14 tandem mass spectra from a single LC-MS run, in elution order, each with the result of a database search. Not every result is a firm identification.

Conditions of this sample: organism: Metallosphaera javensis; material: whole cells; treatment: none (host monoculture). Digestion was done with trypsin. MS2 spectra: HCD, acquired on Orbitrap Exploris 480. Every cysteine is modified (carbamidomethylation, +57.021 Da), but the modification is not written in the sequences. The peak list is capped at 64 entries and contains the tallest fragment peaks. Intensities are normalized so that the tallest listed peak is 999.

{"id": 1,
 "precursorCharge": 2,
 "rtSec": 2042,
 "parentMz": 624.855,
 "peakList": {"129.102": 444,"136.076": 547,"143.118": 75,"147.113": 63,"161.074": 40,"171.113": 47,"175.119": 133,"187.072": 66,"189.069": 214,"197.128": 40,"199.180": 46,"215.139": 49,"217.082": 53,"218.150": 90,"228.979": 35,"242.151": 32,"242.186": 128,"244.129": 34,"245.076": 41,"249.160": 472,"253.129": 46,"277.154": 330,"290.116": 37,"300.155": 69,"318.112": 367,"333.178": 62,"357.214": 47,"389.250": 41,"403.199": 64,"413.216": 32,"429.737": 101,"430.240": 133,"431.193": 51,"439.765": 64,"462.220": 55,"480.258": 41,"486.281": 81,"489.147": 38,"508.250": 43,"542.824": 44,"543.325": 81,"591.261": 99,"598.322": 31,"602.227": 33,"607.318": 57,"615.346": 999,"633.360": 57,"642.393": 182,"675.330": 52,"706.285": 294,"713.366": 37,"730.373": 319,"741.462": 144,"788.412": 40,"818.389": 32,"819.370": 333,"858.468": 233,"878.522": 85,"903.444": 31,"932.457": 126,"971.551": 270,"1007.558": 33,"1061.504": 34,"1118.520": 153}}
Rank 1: YLLKDPETLR via the M+1 peak
Probability: 99%
Modifications: none
Neutral mass: 1247.695 Da (M+1 peak)
Identified fragments:
Imm-Y	136.076
y1	175.119
int. TL-18	197.128
int. TL	215.139
int. LK	242.186
int. KD	244.129
a2	249.160
b2	277.154
int. LKD	357.214
y3	389.250
y7(2+)	429.737
y7(2+) iso1	430.240
y8(2+)	486.281
y9(2+)	542.824
y9(2+) iso1	543.325
y5-17	598.322
y5	615.346
b5	633.360
y6	730.373
y7	858.468
y8	971.551

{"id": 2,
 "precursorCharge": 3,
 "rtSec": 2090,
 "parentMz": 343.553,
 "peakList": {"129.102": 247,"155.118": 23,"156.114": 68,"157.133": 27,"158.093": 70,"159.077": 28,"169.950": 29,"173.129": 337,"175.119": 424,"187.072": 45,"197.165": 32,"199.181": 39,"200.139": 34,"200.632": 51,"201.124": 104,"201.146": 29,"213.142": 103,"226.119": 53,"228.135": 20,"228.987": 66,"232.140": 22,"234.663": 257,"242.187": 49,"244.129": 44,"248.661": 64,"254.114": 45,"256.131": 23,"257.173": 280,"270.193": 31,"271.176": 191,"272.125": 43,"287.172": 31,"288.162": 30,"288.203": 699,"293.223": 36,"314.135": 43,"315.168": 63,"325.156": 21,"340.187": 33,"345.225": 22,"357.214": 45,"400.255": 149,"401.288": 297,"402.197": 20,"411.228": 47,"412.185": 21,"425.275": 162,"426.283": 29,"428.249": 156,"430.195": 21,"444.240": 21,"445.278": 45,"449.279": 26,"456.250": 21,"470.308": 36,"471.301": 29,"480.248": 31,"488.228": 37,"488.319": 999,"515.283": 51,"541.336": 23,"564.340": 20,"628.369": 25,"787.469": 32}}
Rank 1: no reliable match
Neutral mass: 1027.637 Da

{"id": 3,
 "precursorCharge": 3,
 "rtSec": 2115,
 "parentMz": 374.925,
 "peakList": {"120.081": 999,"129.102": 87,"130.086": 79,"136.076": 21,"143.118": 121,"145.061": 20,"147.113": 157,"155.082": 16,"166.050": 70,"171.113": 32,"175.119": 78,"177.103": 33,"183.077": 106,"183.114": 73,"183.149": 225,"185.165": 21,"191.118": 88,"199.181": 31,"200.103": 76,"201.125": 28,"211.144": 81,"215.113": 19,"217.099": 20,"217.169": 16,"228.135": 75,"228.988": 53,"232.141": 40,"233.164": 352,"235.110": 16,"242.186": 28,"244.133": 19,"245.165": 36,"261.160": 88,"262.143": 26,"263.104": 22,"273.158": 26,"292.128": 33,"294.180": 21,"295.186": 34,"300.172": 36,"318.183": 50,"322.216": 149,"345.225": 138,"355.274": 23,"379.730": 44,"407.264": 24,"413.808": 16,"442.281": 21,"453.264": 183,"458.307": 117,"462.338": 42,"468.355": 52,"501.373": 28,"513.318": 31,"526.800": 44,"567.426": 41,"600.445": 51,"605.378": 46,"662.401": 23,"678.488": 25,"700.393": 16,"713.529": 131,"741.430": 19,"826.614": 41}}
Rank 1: AQPIIVK[+14.0157]LVK
Probability: 75%
Not ruled out: other [25%]
Neutral mass: 1121.753 Da
Identified fragments:
y1-18	129.102
y1-17	130.086
y1	147.113
b2-17	183.077
b2	200.103
y7(2+)	413.808
y8(2+)	462.338
y4	501.373
y5	600.445
y6	713.529
y7	826.614

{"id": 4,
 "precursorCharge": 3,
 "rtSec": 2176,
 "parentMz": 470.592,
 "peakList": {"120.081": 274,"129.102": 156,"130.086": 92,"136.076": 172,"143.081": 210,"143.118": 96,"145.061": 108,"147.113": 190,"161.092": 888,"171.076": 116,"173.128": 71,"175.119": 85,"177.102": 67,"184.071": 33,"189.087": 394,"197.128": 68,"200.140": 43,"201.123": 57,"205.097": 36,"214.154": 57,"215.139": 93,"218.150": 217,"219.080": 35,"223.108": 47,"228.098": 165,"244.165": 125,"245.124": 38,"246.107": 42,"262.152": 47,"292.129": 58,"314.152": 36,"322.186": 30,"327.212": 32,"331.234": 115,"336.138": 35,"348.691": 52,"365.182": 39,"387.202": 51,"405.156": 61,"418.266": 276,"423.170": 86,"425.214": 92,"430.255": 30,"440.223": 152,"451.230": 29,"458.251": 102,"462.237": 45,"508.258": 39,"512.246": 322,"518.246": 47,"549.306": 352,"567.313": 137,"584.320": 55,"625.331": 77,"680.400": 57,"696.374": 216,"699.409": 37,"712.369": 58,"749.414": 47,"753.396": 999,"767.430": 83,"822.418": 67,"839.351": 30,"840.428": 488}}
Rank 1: EIAK[+14.0157]ELSLSYSR
Probability: 65%
Not ruled out: EIAKE[+14.0157]LSLSYSR [20%]; other [15%]
These differ only in where the modification sits.
Neutral mass: 1408.754 Da
Identified fragments (best match):
Imm-Y	136.076
y1	175.119
a2	215.139
y2-17	245.124
y2	262.152
y3	425.214
y4	512.246
b5-18	567.313
y10(2+)	584.320
y5	625.331
b6-18	680.400
y6	712.369
b7-18	767.430

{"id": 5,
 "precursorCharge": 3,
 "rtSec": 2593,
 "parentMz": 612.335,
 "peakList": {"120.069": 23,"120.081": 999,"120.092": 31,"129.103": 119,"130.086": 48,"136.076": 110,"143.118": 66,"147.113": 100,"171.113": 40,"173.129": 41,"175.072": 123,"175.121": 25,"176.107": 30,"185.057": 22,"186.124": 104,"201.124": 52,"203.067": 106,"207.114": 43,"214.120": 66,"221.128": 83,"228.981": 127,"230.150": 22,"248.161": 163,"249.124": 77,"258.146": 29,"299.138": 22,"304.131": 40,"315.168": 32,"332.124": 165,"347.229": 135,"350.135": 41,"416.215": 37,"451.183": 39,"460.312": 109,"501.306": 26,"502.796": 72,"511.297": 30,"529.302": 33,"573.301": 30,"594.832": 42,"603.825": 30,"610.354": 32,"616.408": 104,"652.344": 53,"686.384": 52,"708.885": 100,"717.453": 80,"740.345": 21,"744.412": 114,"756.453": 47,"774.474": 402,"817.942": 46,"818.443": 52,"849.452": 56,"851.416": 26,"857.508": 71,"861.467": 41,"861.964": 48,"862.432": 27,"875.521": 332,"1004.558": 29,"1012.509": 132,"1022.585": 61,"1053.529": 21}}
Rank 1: LSFALDEEKIK[+14.0157]EGVSR
Probability: 15%
Not ruled out: LSFALDEEK[+14.0157]IKEGVSR [15%]; other [70%]
These differ only in where the modification sits.
Neutral mass: 1833.983 Da
Identified fragments (best match):
Imm-F	120.081
a2	173.129
y1	175.121
b2	201.124
y10(2+)	594.832
y11(2+)	652.344
y12(2+)	708.885
y13(2+)	744.412
y14(2+)	817.942
y14(2+) iso1	818.443
y15(2+)	861.467
y15(2+) iso1	861.964

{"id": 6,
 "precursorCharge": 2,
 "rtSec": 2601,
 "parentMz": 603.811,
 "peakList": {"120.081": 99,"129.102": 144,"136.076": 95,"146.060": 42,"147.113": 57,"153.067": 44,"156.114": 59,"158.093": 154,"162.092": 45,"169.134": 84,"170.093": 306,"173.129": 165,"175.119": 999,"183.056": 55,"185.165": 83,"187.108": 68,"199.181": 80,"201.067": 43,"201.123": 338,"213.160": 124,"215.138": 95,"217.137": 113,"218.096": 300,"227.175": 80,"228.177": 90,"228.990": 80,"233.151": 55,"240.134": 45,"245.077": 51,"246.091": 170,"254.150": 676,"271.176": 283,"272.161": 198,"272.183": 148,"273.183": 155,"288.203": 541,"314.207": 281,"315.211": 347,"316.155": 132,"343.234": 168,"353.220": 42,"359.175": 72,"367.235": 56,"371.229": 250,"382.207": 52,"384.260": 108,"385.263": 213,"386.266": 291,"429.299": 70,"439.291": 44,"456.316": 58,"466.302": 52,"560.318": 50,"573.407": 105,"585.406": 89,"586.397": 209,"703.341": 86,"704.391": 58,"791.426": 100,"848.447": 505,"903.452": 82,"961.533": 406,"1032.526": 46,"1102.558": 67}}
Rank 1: NMIGSVTSIER
Probability: 99%
Modifications: none
Neutral mass: 1205.607 Da
Identified fragments:
y1-17	158.093
y1	175.119
a2	218.096
b2	246.091
b3	359.175
b7	703.341
y6	704.391
y7	791.426
y8	848.447
b9	903.452
y9	961.533

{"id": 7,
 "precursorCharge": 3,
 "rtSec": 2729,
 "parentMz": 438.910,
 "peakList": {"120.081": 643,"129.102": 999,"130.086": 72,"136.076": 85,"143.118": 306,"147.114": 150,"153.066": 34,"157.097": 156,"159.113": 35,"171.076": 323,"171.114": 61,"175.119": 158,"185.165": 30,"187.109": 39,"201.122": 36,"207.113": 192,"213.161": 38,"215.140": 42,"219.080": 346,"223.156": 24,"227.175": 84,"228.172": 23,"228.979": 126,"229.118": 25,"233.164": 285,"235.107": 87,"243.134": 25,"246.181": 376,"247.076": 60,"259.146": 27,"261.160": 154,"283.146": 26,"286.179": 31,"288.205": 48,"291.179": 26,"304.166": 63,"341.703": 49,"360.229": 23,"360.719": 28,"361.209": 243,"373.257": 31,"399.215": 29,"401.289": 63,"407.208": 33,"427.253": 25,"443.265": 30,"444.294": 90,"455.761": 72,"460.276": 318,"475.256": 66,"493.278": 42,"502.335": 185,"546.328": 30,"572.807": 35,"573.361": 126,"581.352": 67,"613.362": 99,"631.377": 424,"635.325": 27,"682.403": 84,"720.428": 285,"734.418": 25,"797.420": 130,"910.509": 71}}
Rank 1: GLSFLDTHAVVR
Probability: 98%
Modifications: none
Neutral mass: 1313.708 Da
Identified fragments:
Imm-F	120.081
a2	143.118
b2	171.114
y1	175.119
y5(2+)	291.179
y6(2+)	341.703
y3	373.257
y7(2+)	399.215
y4	444.294
y8(2+)	455.761
y10(2+)	572.807
y5	581.352
y6	682.403
y7	797.420
y8	910.509

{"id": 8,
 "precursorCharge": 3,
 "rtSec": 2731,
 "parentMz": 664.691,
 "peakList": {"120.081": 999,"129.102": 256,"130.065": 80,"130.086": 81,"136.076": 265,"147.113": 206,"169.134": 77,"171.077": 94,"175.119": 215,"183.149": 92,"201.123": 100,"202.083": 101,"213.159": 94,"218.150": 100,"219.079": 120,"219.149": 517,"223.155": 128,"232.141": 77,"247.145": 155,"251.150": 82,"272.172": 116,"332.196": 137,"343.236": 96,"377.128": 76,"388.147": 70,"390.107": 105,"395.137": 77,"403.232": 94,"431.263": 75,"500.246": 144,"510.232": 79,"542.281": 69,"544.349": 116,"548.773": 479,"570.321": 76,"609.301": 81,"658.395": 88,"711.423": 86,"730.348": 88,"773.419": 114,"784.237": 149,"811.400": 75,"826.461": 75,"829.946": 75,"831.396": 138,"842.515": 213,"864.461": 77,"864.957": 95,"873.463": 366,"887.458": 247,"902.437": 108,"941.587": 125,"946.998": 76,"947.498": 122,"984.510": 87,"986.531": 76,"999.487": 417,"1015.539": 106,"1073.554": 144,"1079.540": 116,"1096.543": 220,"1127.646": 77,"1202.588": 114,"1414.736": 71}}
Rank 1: no peptide assigned
Neutral mass: 1991.051 Da

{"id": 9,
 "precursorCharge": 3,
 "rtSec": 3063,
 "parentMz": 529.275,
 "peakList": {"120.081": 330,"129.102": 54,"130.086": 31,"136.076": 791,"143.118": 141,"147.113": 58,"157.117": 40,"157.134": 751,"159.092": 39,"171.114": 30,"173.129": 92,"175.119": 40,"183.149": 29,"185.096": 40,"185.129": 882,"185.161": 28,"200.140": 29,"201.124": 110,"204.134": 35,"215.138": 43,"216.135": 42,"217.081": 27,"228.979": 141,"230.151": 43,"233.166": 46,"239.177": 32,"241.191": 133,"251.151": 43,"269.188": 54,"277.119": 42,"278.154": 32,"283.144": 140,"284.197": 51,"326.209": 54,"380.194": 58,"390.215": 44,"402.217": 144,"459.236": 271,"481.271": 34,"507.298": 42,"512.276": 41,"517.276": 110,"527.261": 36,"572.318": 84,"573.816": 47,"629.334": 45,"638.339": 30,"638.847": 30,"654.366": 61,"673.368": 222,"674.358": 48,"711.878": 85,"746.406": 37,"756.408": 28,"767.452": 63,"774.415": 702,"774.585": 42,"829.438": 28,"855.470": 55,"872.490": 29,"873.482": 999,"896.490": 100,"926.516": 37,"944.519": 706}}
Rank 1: YFELHEIFSK[+14.0157]MK
Probability: 75%
Not ruled out: other [25%]
Neutral mass: 1584.803 Da
Identified fragments:
Imm-F	120.081
y1-18	129.102
y1-17	130.086
Imm-Y	136.076
y1	147.113
y2	278.154
a2	283.144
int. ELH	380.194
y4	507.298
y8(2+)	517.276
int. FELH	527.261
y9(2+)	573.816
y10-18(2+)	629.334
y10(2+)	638.339
y5	654.366
y11(2+)	711.878
y6	767.452
y7	896.490

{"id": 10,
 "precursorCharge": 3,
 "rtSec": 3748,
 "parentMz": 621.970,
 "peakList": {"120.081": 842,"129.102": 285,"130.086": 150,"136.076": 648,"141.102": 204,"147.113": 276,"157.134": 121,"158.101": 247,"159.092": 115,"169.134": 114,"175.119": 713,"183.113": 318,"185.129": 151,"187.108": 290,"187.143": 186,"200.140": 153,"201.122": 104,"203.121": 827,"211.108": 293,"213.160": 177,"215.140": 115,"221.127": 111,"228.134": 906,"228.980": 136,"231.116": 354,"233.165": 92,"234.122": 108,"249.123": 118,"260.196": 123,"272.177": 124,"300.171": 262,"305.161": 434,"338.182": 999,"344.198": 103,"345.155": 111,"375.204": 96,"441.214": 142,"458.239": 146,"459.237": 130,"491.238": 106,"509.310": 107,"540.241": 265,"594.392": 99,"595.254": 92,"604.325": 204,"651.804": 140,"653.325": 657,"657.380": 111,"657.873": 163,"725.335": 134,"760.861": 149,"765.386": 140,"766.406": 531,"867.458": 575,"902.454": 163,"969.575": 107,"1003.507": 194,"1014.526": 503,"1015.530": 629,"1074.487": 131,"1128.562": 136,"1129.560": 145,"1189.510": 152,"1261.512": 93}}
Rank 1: MVIAFLDGDHGGDM[+31.9898]ILK
Probability: 85%
Not ruled out: other [15%]
Modifications: dioxidation on M14
Neutral mass: 1862.888 Da
Identified fragments:
Imm-F	120.081
y1-18	129.102
y1-17	130.086
y1	147.113
y3(2+)	187.143
a2	203.121
b2	231.116
y2	260.196
b3	344.198
y11(2+)	595.254
y12(2+)	651.804
b6-18	657.380
y13(2+)	725.335
y14(2+)	760.861
y7	765.386
y8	902.454
y10	1074.487
y11	1189.510

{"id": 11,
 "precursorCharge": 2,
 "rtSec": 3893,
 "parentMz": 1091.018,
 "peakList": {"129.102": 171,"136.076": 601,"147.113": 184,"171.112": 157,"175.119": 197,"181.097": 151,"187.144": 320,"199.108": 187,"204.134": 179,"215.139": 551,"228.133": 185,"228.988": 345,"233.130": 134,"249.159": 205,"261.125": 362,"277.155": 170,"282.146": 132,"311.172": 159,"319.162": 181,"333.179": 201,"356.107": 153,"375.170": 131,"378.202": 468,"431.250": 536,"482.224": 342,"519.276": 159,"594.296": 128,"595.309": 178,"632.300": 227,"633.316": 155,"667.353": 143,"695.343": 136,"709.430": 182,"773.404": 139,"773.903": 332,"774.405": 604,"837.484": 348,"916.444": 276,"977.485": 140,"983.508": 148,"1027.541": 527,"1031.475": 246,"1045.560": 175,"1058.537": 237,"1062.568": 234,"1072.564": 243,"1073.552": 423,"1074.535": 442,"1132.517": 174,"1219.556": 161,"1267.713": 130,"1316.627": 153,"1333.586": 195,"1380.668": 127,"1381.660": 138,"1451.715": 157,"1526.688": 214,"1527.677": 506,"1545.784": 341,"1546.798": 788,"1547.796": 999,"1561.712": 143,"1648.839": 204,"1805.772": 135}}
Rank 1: EEDLLEASM[+15.9949]TGDLQLSVADK via the M+1 peak
Probability: 60%
Not ruled out: other [40%]
Neutral mass: 2180.021 Da (M+1 peak)
Identified fragments:
y1-18	129.102
y1	147.113
y3	333.179
b3-18	356.107
y5	519.276
y10-18	1027.541
y10	1045.560
y13	1380.668
y13 iso1	1381.660
y14	1451.715

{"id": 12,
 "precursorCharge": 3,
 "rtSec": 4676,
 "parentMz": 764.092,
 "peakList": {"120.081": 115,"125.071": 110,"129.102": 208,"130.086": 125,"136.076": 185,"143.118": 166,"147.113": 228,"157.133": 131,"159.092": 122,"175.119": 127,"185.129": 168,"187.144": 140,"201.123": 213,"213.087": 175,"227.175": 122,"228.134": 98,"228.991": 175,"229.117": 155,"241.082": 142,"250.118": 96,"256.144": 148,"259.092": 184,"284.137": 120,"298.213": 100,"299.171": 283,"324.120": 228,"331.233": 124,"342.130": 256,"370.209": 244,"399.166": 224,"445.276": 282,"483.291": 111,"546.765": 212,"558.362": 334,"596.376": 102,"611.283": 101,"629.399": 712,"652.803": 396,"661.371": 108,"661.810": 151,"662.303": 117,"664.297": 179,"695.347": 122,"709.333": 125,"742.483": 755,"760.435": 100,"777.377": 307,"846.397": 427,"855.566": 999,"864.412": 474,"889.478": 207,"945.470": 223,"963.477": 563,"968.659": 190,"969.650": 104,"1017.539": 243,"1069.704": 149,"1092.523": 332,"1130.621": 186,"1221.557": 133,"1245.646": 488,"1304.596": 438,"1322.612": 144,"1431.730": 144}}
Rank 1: NYK[+14.0157]EDLSVEETILLALNALK
Probability: 45%
Not ruled out: NYKED[+14.0157]LSVEETILLALNALK [25%]; NYKE[+14.0157]DLSVEETILLALNALK [15%]
These differ only in where the modification sits.
Neutral mass: 2289.254 Da
Identified fragments (best match):
y1-18	129.102
y1-17	130.086
Imm-Y	136.076
y1	147.113
int. LA-28	157.133
int. LA	185.129
int. LS	201.123
int. IL	227.175
int. LN	228.134
int. DL	229.117
int. EE-18	241.082
a2	250.118
int. EE	259.092
int. LLA	298.213
int. ALN	299.171
y3	331.233
int. ALNA	370.209
y4	445.276
b9(2+)	546.765
y5	558.362
b10(2+)	611.283
y6	629.399
b11-18(2+)	652.803
b11(2+)	661.810
b5	664.297
y7	742.483
b6	777.377
b7-18	846.397
y8	855.566
b7	864.412
b8-18	945.470
b8	963.477
y9	968.659
y10	1069.704
b9	1092.523
b10	1221.557
b11-18	1304.596
b11	1322.612

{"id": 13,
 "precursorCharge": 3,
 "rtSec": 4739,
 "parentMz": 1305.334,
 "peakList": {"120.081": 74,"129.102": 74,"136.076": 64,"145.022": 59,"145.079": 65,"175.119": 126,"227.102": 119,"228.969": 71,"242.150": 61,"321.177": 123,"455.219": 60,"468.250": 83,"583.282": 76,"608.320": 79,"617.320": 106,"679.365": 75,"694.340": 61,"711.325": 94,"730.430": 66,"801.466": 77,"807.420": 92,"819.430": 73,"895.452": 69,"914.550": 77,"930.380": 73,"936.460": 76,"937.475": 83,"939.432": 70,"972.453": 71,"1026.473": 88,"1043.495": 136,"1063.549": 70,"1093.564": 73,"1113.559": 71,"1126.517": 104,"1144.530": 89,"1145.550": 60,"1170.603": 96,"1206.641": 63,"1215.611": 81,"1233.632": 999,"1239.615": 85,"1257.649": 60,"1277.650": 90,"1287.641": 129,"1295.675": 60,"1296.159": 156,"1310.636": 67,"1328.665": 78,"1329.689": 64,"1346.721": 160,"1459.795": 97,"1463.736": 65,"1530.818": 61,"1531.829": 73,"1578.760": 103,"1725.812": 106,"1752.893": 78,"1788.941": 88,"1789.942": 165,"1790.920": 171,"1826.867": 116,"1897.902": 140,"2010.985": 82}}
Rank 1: ALGVETDEDITLAVSLDPQIQN[+0.9840]ELLPSLEQASSISSK via the M+2 peak
Probability: 55%
Not ruled out: ALGVETDEDITLAVSLDPQIQ[+0.9840]NELLPSLEQASSISSK via the M+2 peak [15%]; ALGVETDEDITLAVSLDPQ[+0.9840]IQNELLPSLEQASSISSK via the M+2 peak [15%]; other [15%]
Neutral mass: 3912.980 Da (M+2 peak)
Identified fragments (best match):
y1-18	129.102
b3	242.150
y3	321.177
y6	608.320
y12(2+)	617.320
y7	679.365
y8	807.420
y9	936.460
b10	1043.495
b11-18	1126.517
b11	1144.530
y12-18	1215.611
y12	1233.632
b12-18	1239.615
b13-18	1310.636
b13	1328.665
y13-17	1329.689
y13	1346.721
y14	1459.795

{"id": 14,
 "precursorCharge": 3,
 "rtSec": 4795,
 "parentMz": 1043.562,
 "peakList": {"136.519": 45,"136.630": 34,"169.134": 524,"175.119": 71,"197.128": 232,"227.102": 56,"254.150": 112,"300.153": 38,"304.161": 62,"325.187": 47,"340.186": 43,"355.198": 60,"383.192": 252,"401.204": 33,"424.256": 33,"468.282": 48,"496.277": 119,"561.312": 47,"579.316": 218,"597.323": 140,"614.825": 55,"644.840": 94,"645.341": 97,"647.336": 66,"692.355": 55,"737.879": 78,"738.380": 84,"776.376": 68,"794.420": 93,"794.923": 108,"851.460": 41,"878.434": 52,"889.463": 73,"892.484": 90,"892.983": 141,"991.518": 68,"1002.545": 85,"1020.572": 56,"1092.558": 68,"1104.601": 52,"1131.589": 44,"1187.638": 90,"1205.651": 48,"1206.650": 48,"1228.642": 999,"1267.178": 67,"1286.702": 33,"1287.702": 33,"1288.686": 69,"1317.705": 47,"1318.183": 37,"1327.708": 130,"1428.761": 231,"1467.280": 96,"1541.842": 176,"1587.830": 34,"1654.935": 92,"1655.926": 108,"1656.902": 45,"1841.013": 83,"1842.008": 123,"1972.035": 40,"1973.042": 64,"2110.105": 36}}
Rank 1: PVGELTPINVHMWLLTVPELLETLEER
Probability: 99%
Modifications: none
Neutral mass: 3127.664 Da
Identified fragments:
a2	169.134
y1	175.119
b2	197.128
int. PE	227.102
b3	254.150
int. GEL	300.153
y2	304.161
int. PIN	325.187
int. PEL	340.186
a4	355.198
b4	383.192
int. GELT	401.204
int. PINV	424.256
a5	468.282
b5	496.277
int. PINVH	561.312
b11(2+)	579.316
b6	597.323
y10(2+)	614.825
b12(2+)	644.840
b12(2+) iso1	645.341
y5	647.336
int. PINVHM	692.355
b13(2+)	737.879
b13(2+) iso1	738.380
y6	776.376
b14(2+)	794.420
b14(2+) iso1	794.923
y7	889.463
b16-18(2+)	892.484
b16-18(2+) iso1	892.983
y8	1002.545
b10	1020.572
y9	1131.589
y10	1228.642
y11	1327.708
y12	1428.761
y13	1541.842
b14	1587.830
y14	1654.935
y14 iso1	1655.926
y15	1841.013
y15 iso1	1842.008
y16	1972.035
y16 iso1	1973.042
b19-17	2110.105